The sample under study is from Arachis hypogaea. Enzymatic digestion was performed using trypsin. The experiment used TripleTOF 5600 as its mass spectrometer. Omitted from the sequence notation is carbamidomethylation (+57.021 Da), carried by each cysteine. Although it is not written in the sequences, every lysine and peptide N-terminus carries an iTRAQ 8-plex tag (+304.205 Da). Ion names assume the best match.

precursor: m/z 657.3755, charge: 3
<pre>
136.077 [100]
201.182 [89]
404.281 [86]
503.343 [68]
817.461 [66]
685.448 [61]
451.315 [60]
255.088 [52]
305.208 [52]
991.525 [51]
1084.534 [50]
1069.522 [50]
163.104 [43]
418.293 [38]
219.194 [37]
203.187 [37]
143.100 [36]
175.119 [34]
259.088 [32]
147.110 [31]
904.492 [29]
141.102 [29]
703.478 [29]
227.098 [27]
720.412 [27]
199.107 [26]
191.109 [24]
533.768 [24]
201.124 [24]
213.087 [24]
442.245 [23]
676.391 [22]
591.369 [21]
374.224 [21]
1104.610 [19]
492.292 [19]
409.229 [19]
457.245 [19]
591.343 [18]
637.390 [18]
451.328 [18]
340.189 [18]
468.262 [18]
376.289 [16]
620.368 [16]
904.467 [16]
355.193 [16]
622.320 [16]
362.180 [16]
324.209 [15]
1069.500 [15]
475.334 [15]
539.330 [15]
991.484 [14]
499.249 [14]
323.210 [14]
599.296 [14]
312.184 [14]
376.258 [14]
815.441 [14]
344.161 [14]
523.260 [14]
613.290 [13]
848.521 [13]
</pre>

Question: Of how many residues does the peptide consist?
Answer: It has 15 residues.

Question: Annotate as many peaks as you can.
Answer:
175.119  y(1) +R
492.292  y(4) +GFL
591.369  y(5) +V
720.412  y(6) +E
817.461  y(7) +P
409.229  y(7)++
904.492  y(8) +S
991.525  y(9) +S
1104.610  y(10) +I
404.281  b(1) +V
503.343  b(2) +V
703.478  b(4) +IS
685.448  b(4)-H2O
848.521  b(5)-H2O
376.289  a(1)
136.077  immonium Y

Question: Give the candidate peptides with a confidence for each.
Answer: VVISYISSPEVGFLR 99%

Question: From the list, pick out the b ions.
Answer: b1, b2 and b4.

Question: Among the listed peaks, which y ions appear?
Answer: y1, y4, y5, y6, y7, y8, y9 and y10.

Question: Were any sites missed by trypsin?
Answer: Missed cleavages: none.

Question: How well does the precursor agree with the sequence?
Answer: The m/z calculates to 657.3803, so the error is -7.3 ppm.